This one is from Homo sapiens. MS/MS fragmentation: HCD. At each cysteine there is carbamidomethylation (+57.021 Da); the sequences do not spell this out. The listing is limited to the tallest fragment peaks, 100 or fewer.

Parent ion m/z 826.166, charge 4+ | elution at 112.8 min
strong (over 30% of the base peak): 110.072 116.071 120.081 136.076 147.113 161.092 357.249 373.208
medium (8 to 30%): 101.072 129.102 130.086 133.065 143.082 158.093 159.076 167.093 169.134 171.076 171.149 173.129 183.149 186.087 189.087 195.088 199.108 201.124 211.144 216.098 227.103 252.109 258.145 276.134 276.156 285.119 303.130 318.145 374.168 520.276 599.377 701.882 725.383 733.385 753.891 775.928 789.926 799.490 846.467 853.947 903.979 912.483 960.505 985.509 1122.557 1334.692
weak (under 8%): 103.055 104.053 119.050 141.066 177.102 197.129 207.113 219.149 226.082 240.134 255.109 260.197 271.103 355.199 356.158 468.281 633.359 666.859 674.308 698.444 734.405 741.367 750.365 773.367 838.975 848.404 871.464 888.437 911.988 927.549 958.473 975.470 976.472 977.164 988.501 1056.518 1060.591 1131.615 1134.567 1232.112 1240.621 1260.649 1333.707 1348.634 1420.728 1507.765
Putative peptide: STNASFTLGHGFQFVSLSSPLHNHTLFPEK with an M+1 precursor (prob. 0.85)
Modifications: none
Calculated mass: 3299.6364 Da
Backbone bonds with an ion: 16 of 29
Species: Homo sapiens
What each peak is: 147.113 y1+ | 276.156 y2+ | 373.208 y3+ | 520.276 y4+ | 633.359 y5+ | 734.405 y6+ | 871.464 y7+ | 985.509 y8+ | 666.859 y11++ | 753.891 y13++ | 853.947 y15++ | 1420.728 y25++ | 189.087 b2+ | 303.130 b3+ | 374.168 b4+ | 1348.634 b13+ | 129.102 y1-H2O+ | 130.086 y1-NH3+ | 258.145 y2-H2O+ | 355.199 y3-H2O+ | 1134.567 y20-NH3++ | 171.076 b2-H2O+ | 285.119 b3-H2O+ | 356.158 b4-H2O+ | 976.472 b19-NH3++ | 161.092 a2+ | 141.066 internal-AS-H2O | 158.093 internal-NA-CO | 159.076 internal-AS | 167.093 internal-GH-CO | 173.129 internal-SL-CO | 183.149 internal-PL-CO | 186.087 internal-NA | 195.088 internal-GH | 199.108 internal-PE-CO | 201.124 internal-SL | 211.144 internal-PL | 216.098 internal-TN | 227.103 internal-PE | 252.109 internal-HN | 276.134 internal-FQ | 101.072 imm. Q | 110.072 imm. H | 120.081 imm. F